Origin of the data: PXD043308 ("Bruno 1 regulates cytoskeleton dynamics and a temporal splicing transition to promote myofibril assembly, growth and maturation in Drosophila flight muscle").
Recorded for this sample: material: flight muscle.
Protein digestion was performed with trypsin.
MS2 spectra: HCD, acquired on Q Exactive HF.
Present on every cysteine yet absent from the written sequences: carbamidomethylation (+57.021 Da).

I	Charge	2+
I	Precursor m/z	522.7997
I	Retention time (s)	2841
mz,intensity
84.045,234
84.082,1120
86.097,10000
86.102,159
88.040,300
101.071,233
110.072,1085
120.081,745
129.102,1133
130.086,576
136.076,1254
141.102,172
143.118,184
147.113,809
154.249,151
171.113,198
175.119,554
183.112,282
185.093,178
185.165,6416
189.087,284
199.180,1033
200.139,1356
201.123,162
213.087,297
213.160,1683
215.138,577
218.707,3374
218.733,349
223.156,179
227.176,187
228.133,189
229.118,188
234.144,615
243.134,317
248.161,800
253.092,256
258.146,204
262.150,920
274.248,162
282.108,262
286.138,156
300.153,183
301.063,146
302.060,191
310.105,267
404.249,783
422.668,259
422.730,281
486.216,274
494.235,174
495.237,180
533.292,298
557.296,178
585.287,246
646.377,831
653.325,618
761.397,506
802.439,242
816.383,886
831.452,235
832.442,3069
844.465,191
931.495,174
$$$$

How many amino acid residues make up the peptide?
Its length is 10 residues.

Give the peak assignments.
* 147.11 = y_1
* 248.16 = y_2
* 404.25 = y_4
* 533.29 = y_5
* 646.38 = y_6
* 761.40 = y_7
* 832.44 = y_8
* 213.16 = b_2
* 129.10 = y_1-H2O
* 130.09 = y_1-NH3
* 258.15 = y_5-H2O++
* 185.17 = a_2
* 143.12 = int. VA-CO
* 171.11 = int. VA
* 183.11 = int. VT-H2O
* 201.12 = int. VT
* 215.14 = int. IE-CO
* 229.12 = int. DI
* 243.13 = int. IE
* 286.14 = int. VAD
* 300.15 = int. ADI
* 84.05 = immonium E-H2O
* 84.08 = immonium K-NH3
* 86.10 = immonium L/I
* 88.04 = immonium D

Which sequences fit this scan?
* LVADIEGVTK 0.99

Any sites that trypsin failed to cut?
Count: 0.